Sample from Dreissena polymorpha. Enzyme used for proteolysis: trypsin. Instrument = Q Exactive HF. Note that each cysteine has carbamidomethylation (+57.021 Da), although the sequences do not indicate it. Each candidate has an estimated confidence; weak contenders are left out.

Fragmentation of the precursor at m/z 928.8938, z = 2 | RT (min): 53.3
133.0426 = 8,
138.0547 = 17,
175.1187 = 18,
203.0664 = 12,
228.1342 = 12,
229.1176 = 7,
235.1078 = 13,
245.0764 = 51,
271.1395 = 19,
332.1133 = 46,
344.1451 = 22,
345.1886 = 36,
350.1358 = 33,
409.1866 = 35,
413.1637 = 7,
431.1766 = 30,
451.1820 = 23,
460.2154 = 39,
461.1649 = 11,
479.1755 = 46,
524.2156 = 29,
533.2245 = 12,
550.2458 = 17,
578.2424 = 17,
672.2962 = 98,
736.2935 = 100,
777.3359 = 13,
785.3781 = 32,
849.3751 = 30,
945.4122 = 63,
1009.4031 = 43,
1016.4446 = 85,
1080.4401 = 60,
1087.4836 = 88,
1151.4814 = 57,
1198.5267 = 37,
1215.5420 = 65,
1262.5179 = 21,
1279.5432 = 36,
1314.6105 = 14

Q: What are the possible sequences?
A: {"FSDEVQAACLPDDSM[+15.9949]R": "firm"}

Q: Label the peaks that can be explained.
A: 133.0426 C(cam) immonium, 175.1187 y1, 235.1078 b2, 271.1395 int(QAA), 344.1451 int(DEV), 345.1886 y3-CH4SO, 350.1358 b3, 409.1866 y3, 431.1766 int(SDEV), 451.1820 a4, 460.2154 y4-CH4SO, 461.1649 b4-H2O, 479.1755 b4, 524.2156 y4, 578.2424 b5, 672.2962 y6-CH4SO, 736.2935 y6, 777.3359 b7, 785.3781 y7-CH4SO, 849.3751 y7, 945.4122 y8-CH4SO, 1009.4031 y8, 1016.4446 y9-CH4SO, 1080.4401 y9, 1087.4836 y10-CH4SO, 1151.4814 y10, 1215.5420 y11-CH4SO, 1262.5179 y11-NH3, 1279.5432 y11, 1314.6105 y12-CH4SO

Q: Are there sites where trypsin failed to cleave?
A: Missed sites: 0.